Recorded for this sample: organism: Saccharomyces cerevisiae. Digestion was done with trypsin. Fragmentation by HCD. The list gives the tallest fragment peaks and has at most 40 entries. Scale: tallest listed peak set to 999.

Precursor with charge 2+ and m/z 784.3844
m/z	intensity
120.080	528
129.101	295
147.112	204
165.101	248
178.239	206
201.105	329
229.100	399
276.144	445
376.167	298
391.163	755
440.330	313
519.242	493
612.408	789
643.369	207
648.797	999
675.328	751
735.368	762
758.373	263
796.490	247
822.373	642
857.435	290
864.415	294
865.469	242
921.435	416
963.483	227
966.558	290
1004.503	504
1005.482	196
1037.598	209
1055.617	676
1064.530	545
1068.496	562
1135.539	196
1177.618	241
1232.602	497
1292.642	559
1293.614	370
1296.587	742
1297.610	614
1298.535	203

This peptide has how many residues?
Peptide length = 13 residues.

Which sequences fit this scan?
FQDITVEPQSFEK
P(correct): 0.99

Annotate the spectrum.
y6 = 735.368, b3 = 391.163, y11 = 1292.642, y9 = 1064.530, immonium F = 120.080, y1-18 = 129.101, y7 = 864.415, y10 = 1177.618, y8 = 963.483, y1 = 147.112

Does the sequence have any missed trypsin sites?
Missed cleavages: none.

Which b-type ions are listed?
b3.